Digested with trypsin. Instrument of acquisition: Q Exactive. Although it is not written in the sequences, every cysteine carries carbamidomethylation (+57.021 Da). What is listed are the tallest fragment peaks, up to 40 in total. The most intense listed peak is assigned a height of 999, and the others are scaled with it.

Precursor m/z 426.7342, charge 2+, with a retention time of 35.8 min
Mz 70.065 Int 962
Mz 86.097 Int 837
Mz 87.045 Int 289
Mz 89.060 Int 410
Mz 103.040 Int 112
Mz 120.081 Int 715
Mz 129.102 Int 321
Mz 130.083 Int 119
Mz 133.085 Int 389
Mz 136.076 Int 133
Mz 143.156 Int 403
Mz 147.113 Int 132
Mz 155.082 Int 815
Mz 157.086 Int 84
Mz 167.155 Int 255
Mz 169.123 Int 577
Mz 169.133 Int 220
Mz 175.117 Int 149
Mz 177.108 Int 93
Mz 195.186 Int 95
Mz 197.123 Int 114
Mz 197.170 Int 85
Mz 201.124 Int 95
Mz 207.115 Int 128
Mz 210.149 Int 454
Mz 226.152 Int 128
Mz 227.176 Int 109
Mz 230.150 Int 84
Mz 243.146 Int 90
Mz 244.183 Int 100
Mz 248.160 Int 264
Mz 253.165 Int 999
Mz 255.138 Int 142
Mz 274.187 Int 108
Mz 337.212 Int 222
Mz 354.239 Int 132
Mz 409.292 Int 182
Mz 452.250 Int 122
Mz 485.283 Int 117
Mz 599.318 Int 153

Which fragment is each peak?
y1 (147.113); y2 (248.160); y4 (452.250); y5 (599.318); b2 (155.082); y1-H2O (129.102); y2-H2O (230.150); a3 (226.152); imm P (70.065); imm F (120.081)

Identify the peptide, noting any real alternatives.
GPVFGFTK
Assignment confidence: high

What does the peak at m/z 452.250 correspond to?
Peak m/z 452.250 -> y4: the last 4 residues (GFTK), charge 1+.